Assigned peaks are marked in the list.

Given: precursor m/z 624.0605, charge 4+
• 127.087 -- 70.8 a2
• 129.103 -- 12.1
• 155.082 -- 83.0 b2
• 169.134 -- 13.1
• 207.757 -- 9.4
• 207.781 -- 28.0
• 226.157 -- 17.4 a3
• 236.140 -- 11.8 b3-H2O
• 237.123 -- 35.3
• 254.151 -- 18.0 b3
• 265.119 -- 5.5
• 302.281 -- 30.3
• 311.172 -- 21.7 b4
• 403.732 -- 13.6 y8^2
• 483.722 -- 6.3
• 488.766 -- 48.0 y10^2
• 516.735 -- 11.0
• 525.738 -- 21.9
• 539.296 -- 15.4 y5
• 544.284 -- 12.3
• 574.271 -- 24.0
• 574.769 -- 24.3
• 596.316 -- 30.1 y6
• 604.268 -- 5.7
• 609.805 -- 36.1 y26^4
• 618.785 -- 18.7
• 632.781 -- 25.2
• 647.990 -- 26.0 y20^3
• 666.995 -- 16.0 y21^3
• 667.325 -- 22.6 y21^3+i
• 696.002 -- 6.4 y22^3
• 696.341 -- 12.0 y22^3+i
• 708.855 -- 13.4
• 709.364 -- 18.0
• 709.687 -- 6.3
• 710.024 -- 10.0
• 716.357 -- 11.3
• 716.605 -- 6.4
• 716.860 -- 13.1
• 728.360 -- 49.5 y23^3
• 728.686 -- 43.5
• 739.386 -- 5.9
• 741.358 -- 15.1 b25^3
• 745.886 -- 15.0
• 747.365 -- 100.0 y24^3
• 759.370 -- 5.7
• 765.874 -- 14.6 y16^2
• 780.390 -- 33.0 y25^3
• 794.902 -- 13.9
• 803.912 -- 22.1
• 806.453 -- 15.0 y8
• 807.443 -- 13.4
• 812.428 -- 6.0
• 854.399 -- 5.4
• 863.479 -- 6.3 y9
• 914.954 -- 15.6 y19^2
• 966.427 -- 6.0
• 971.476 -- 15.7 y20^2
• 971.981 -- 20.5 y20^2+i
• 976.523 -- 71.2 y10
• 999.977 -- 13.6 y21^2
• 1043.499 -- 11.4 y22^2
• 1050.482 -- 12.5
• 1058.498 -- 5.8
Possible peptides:
* GPVGPSGP[+15.9949]P[+15.9949]GKDGTSGHP[+15.9949]GPIGPP[+15.9949]GPR | 65%
* other | 35%
Measured neutral mass: 2492.213 Da

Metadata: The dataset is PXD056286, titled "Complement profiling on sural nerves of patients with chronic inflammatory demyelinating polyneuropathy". Origin (species): Homo sapiens. Protease used: trypsin. The fragmentation method was HCD, and the measurements were made on Q Exactive HF.